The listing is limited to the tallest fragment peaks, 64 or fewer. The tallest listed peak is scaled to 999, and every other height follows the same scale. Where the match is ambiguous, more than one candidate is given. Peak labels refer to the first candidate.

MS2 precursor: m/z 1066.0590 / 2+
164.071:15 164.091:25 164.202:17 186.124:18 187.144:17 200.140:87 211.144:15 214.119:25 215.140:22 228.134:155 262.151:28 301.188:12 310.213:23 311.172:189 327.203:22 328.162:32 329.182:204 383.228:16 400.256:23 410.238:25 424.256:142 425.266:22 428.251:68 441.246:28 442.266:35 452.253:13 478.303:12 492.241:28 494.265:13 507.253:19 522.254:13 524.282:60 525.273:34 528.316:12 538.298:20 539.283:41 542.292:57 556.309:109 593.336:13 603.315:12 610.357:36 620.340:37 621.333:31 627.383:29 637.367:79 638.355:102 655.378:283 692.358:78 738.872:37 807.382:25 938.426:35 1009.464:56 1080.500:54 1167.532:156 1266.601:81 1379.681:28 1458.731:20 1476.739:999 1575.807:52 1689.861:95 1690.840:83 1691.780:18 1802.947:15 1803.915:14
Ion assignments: y2 +SR = 262.151; y4 +TE = 492.241; y6 +TV = 692.358; y7 +D = 807.382; y8 +M = 938.426; y9 +A = 1009.464; y10 +A = 1080.500; y11 +S = 1167.532; y12 +V = 1266.601; y13 +I = 1379.681; y14 +P = 1476.739; y14^2+ = 738.872; y15 +V = 1575.807; y16 +N = 1689.861; y17 +I = 1802.947; b2 +NI = 228.134; b3 +T = 329.182; b4 +I = 442.266; b5 +N = 556.309; b6 +V = 655.378; y14-H2O = 1458.731; b3-H2O = 311.172; b4-H2O = 424.256; b5-H2O = 538.298; b5-NH3 = 539.283; b6-H2O = 637.367; b6-NH3 = 638.355; a2 = 200.140; a3 = 301.188; a5 = 528.316; a6 = 627.383; int. NV-CO = 186.124; int. IT-CO = 187.144; int. PI = 211.144; int. NV = 214.119; int. IT = 215.140; int. VPI = 310.213; int. INV = 327.203; int. TINV = 428.251
Rank 1: NITINVPIVSAAMDTVTESR (99%)
Modified residues: none; Error: +2.1 ppm; Precursor neutral mass: 2130.103 Da; Stretches of unproven order: N1-I2, T15-V16, T17-E18, S19-R20

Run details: Organisms in this study: Cellulophaga lytica and Pseudosulfitobacter pseudonitzschiae. Experimental condition: material: cells from agar colonies; medium: RMAR agar (1.2% agar). Proteins were proteolysed with trypsin. Run on Orbitrap Exploris 480, fragmented with HCD.